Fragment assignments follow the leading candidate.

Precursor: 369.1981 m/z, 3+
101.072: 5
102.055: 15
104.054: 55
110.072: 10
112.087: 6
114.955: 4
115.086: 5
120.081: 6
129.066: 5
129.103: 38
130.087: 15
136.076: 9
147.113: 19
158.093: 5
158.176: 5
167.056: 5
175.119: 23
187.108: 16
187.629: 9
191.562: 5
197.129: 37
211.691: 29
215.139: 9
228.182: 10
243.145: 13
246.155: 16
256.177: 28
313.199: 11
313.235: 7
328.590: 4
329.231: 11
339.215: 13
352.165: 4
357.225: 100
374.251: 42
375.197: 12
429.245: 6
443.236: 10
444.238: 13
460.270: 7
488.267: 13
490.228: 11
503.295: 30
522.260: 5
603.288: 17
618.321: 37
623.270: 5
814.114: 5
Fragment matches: y1 +K 147.11, y3 +AR 374.25, y3²⁺ 187.63, y4 +E 503.30, y5 +D 618.32, b2 +RV 256.18, b3 +T 357.23, b4 +M 488.27, b5 +D 603.29, y1-H2O 129.10, y1-NH3 130.09, y4-H2O²⁺ 243.15, b2-NH3²⁺ 120.08, b3-H2O 339.22, a2 228.18, a3 329.23, a4 460.27, imm(E) 102.06, imm(M) 104.05, imm(R-NH3) 112.09
Assignment: RVTMDEARK [almost certain, 99%]
Modifications: none
Molecular formula: C44H80N16O15S
Calculated monoisotopic mass: 1104.5710 Da
Cleavages seen: 6 of 8
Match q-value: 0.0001
Protein: Octanoyltransferase LipM (lipM, P54511)
Position in protein: 226-234
Species: Bacillus subtilis

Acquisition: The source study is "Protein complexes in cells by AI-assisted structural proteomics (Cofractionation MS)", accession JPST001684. Sample species: Bacillus subtilis subsp. subtilis str. 168. Sample conditions: strain: 168. The proteins underwent trypsin digestion. Instrument for these spectra: Q Exactive.